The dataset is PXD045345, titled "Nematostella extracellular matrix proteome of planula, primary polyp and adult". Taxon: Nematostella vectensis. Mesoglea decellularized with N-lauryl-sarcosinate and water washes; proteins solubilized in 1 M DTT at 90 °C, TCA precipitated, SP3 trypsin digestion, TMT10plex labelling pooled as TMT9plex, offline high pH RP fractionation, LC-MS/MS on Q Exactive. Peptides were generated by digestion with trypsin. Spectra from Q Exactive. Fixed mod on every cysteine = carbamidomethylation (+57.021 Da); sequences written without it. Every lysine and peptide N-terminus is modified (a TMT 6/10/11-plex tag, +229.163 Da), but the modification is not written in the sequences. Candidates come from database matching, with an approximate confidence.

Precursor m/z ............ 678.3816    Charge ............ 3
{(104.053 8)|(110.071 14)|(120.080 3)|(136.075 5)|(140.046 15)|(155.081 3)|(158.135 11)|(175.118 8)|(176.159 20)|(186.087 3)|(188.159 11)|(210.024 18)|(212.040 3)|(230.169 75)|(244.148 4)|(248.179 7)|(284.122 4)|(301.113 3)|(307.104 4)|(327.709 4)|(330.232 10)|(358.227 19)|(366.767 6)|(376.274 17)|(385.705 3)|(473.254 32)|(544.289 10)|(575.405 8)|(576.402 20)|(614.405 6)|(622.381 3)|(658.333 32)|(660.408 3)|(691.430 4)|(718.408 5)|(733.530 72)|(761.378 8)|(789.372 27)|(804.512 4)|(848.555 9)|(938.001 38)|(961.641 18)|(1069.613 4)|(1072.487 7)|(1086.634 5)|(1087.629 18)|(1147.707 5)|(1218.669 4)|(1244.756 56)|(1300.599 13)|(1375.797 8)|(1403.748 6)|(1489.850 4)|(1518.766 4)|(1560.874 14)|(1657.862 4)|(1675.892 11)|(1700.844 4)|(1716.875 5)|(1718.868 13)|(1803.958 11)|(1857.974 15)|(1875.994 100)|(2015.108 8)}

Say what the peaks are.
104.053 = immonium M | 155.081 = internal-PG | 186.087 = internal-AN | 230.169 = intact tag | 284.122 = internal-PGE | 301.113 = internal-DAN | 330.232 = a1+ | 358.227 = b1+ | 376.274 = y1+ | 473.254 = b2+ | 544.289 = b3+ | 658.333 = b4+ | 733.530 = y2+ | 761.378 = a5+ | 789.372 = b5+ | 848.555 = y3+ | 961.641 = y4+ | 1072.487 = b8+ | 1147.707 = y6+ | 1244.756 = y7+ | 1300.599 = b10+ | 1375.797 = y8+ | 1489.850 = y9+ | 1560.874 = y10+ | 1657.862 = b11+ | 1675.892 = y11+

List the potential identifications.
QDANMPGELDKK, 99%

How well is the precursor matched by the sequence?
The theoretical m/z is 678.3817, which gives an error of -0.1 ppm.

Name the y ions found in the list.
y1, y2, y3, y4, y6, y7, y8, y9, y10 and y11.

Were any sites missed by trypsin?
1 in total, after K11.

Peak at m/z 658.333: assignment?
That's b4+ at m/z 658.333, in other words the first 4 residues (QDAN), charge 1+.